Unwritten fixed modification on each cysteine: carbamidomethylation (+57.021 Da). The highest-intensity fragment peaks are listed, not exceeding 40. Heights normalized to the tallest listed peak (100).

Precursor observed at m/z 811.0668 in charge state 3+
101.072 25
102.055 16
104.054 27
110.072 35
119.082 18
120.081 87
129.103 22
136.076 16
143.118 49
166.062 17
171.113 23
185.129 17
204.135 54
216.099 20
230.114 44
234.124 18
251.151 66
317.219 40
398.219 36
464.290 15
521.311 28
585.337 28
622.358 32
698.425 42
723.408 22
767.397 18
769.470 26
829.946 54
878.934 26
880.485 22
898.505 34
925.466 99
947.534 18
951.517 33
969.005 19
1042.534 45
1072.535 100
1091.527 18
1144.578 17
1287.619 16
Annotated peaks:
204.135 → y2
317.219 → y3
464.290 → y4
521.311 → y5
622.358 → y6
723.408 → y7
925.466 → y9
1072.535 → y10
1287.619 → y12
230.114 → b2
585.337 → b5
698.425 → b6
898.505 → b8
1144.578 → b10
129.103 → y1-H2O
880.485 → b8-H2O
143.118 → internal LG-CO
171.113 → internal LG
185.129 → internal LA
216.099 → internal SQ
101.072 → imm(Q)
102.055 → imm(E)
104.054 → imm(M)
120.081 → imm(F)
Assignment: TQNKLLAEMDSQFDSTTGFLGK
Chance of being right: 99%
Modifications: none
Precursor mass error: +2.0 ppm
Share of listed intensity explained: 65%
Backbone bonds with an ion: 13 of 21
Organism: Homo sapiens
Neutral mass: 2430.179 Da
Order taken from the database: T1-Q2, N3-L5, A7-E8, M9-D10, S11-Q12, D14-S15, G21-K22

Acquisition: Species sampled: Homo sapiens. Digestion: trypsin. The experiment used HCD for fragmentation.